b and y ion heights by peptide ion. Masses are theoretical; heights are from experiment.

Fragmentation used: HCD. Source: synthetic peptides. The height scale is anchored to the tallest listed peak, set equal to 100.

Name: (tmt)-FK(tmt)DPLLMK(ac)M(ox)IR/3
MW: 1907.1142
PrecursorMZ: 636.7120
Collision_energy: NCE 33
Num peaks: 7
175.119 2 y1+
367.752 1 b2++
425.265 100 b3++
530.334 3 b5++
586.876 2 b6++
652.396 1 b7++
1059.605 5 y8+

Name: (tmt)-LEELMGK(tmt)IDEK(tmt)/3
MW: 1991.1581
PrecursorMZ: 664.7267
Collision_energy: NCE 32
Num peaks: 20
343.254 25 b1+
376.276 23 y1+
472.297 16 b2+
505.318 71 y2+
545.847 6 y5++
574.358 20 y6++
601.339 16 b3+
620.345 29 y3+
630.375 31 b7++
639.878 18 y7++
686.917 25 b8++
696.420 41 y8++
714.424 15 b4+
733.429 15 y4+
744.431 100 b9++
760.942 28 y9++
808.952 22 b10++
825.463 46 y10++
845.464 12 b5+
1147.709 6 y6+

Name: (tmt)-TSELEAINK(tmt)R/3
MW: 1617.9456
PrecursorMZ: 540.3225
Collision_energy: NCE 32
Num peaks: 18
175.119 42 y1+
331.218 8 b1+
415.774 100 y5++
418.250 8 b2+
480.295 5 y6++
536.837 55 y7++
547.292 53 b3+
601.359 6 y8++
644.875 34 y9++
646.420 8 y3+
660.377 42 b4+
722.924 61 b9++
789.419 100 b5+
830.541 11 y5+
860.456 58 b6+
959.584 7 y6+
973.540 10 b7+
1288.742 5 y9+

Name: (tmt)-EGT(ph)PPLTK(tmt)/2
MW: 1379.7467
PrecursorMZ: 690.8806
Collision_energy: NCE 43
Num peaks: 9
344.234 4 y4++
359.213 66 b1+
376.276 71 y1+
392.760 10 y5++
416.234 44 b2+
477.323 59 y2+
590.407 18 y3+
687.460 73 y4+
784.513 100 y5+

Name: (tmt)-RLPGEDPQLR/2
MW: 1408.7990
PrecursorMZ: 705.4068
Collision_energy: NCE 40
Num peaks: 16
175.119 31 y1+
288.203 3 y2+
386.271 15 b1+
449.253 16 b6++
497.780 1 b7++
499.355 3 b2+
513.314 100 y4+
561.809 3 b8++
618.351 1 b9++
628.341 2 y5+
653.430 1 b4+
782.472 8 b5+
897.499 43 b6+
911.458 5 y8+
1024.542 4 y9+
1122.610 1 b8+

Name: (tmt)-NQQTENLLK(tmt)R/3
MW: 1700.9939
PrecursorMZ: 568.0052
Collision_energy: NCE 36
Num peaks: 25
175.119 69 y1+
266.692 5 y2++
323.234 9 y3++
344.213 28 b1+
379.776 11 y4++
436.798 100 y5++
472.272 28 b2+
501.319 7 y6++
532.377 6 y2+
551.843 19 y7++
600.330 39 b3+
615.872 20 y8++
645.461 7 y3+
679.901 43 y9++
701.378 23 b4+
758.545 6 y4+
764.448 99 b9++
830.421 43 b5+
872.588 8 y5+
944.464 33 b6+
1001.630 6 y6+
1057.548 13 b7+
1102.678 9 y7+
1170.632 11 b8+
1230.737 3 y8+

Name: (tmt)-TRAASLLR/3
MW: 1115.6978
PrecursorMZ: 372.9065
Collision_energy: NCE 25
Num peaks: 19
175.119 93 y1+
201.147 3 y3++
244.163 38 b2++
244.663 12 y4++
279.682 6 b3++
280.182 4 y5++
288.203 25 y2+
315.200 3 b4++
315.700 2 y6++
331.218 7 b1+
358.716 25 b5++
393.751 4 y7++
415.258 93 b6++
471.800 100 b7++
488.319 69 y4+
559.356 27 y5+
630.393 27 y6+
716.425 2 b5+
829.509 18 b6+

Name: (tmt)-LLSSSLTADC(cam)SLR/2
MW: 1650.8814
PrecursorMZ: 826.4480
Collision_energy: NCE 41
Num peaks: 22
175.119 61 y1+
288.203 8 y2+
343.254 82 b1+
375.235 9 y3+
456.338 30 b2+
535.266 100 y4+
543.370 20 b3+
630.402 15 b4+
650.293 7 y5+
717.434 31 b5+
721.330 7 y6+
822.377 7 y7+
830.518 17 b6+
931.566 11 b7+
935.461 4 y8+
1002.603 2 b8+
1022.494 6 y9+
1109.526 7 y10+
1117.630 10 b9+
1196.558 15 y11+
1277.661 1 b10+
1309.642 14 y12+

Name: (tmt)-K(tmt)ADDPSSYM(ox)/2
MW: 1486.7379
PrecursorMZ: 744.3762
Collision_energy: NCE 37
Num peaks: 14
166.053 12 y1+
329.117 5 y2+
444.763 100 b4++
493.290 3 b5++
536.806 10 b6++
580.322 13 b7++
587.428 4 b1+
600.233 3 y5+
658.465 2 b2+
661.853 4 b8++
773.492 9 b3+
888.519 28 b4+
1072.604 4 b6+
1159.636 3 b7+

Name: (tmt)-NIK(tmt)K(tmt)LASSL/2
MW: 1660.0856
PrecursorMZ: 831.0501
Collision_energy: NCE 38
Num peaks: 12
344.213 32 b1+
457.297 16 b2+
586.410 51 b4++
602.905 9 y7++
642.952 98 b5++
659.447 17 y8++
678.471 100 b6++
721.987 75 b7++
765.503 46 b8++
814.555 24 b3+
847.545 21 y6+
1204.803 12 y7+

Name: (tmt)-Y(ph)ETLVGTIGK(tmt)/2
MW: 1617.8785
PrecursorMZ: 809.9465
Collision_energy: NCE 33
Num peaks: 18
376.276 30 y1+
433.297 83 y2+
473.200 27 b1+
546.381 27 y3+
602.242 29 b2+
647.429 17 y4+
703.290 21 b3+
704.450 100 y5+
803.519 41 y6+
816.374 37 b4+
915.443 47 b5+
916.603 11 y7+
972.464 9 b6+
1017.651 13 y8+
1073.512 4 b7+
1146.693 8 y9+
1186.596 4 b8+
1243.617 4 b9+